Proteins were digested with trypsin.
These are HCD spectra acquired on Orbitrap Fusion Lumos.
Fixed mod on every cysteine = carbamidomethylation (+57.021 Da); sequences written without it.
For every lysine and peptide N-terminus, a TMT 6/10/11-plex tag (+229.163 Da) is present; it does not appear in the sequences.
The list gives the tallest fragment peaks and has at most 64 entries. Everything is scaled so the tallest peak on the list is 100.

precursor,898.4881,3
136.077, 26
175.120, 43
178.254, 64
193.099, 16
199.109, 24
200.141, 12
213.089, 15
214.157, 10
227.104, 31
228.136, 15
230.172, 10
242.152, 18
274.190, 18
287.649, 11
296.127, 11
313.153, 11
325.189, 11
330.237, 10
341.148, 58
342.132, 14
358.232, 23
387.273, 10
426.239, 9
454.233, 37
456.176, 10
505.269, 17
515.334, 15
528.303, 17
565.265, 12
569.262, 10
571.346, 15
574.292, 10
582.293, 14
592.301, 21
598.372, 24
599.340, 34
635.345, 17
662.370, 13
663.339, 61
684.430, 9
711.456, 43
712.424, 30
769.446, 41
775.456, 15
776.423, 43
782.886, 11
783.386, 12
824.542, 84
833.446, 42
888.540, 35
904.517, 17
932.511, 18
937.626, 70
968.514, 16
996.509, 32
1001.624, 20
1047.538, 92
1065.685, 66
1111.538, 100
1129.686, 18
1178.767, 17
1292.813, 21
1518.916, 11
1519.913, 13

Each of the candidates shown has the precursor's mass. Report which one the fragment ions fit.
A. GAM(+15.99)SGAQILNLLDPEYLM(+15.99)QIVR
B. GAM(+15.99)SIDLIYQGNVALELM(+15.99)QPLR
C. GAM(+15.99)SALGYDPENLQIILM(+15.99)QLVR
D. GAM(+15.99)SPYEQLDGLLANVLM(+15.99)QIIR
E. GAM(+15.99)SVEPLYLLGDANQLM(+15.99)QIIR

C: GAM(+15.99)SALGYDPENLQIILM(+15.99)QLVR. Matched b and y ions by option: 9 for A, 4 for B, 17 for C, 5 for D and 4 for E.

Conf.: near certain, 99%
Peaks accounted for: y1 at 175.120; y2 at 274.190; y3 at 387.273; y4 at 515.334; y5 at 662.370; y6 at 775.456; y7 at 888.540; y8 at 1001.624; y9 at 1129.686; b2 at 358.232; b3 at 505.269; b4 at 592.301; b5 at 663.339; b6 at 776.423; b7 at 833.446; b8 at 996.509; b9 at 1111.538; y5-64 at 598.372; y6-64 at 711.456; y7-64 at 824.542; y8-64 at 937.626; y9-64 at 1065.685; y10-64 at 1178.767; y11-64 at 1292.813; y13-64 at 1518.916; b4-64 at 528.303; b4-18 at 574.292; b5-64 at 599.340; b6-64 at 712.424; b7-64 at 769.446; b8-64 at 932.511; b9-64 at 1047.538; a2 at 330.237; a5 at 635.345; a8 at 968.514; int(ALG) at 242.152; int(PEN) at 341.148; int(DPE) at 342.132; int(PENL) at 454.233; int(DPEN) at 456.176; int(PENLQ) at 582.293; imm. Y at 136.077; whole tag at 230.172; y13-64 13C at 1519.913